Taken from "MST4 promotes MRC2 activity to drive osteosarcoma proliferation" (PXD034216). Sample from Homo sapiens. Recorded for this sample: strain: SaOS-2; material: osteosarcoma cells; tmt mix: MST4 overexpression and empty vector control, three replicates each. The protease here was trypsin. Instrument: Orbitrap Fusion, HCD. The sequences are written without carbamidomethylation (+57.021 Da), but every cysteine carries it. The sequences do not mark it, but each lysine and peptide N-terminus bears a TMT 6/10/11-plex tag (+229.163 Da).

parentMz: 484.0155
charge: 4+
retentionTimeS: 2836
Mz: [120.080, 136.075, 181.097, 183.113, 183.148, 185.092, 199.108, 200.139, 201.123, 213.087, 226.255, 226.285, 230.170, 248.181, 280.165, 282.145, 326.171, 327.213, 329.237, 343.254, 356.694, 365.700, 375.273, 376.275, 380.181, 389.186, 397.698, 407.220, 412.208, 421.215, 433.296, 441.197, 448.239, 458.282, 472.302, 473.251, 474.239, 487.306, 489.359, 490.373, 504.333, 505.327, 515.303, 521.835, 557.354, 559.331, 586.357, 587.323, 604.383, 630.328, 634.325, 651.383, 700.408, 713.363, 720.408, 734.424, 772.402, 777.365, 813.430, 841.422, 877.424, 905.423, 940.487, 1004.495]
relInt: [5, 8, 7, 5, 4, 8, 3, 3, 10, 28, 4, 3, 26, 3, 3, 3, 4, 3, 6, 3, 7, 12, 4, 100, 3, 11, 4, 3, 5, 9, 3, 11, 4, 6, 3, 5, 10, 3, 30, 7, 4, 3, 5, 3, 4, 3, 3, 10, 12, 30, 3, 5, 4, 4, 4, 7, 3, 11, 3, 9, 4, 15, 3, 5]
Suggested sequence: VEGDM[Oxidation]QVPDLDIK (0.99)
PTMs: oxidation on M5 | Calculated monoisotopic mass: 1932.0280 Da | Explained intensity: 60% | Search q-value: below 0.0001 | Taxon: Homo sapiens | Neutral mass: 1932.033 Da | Residues the ladder does not order: P8-L10
Assigned peaks:
376.275,y_1
489.359,y_2
604.383,y_3
329.237,b_1
458.282,b_2
515.303,b_3
630.328,b_4
777.365,b_5
905.423,b_6
1004.495,b_7
713.363,b_5-CH4SO
841.422,b_6-CH4SO
940.487,b_7-CH4SO
487.306,a_3
877.424,a_6
185.092,internal PD-CO
213.087,internal PD
326.171,internal PDL
441.197,internal PDLD
230.170,whole tag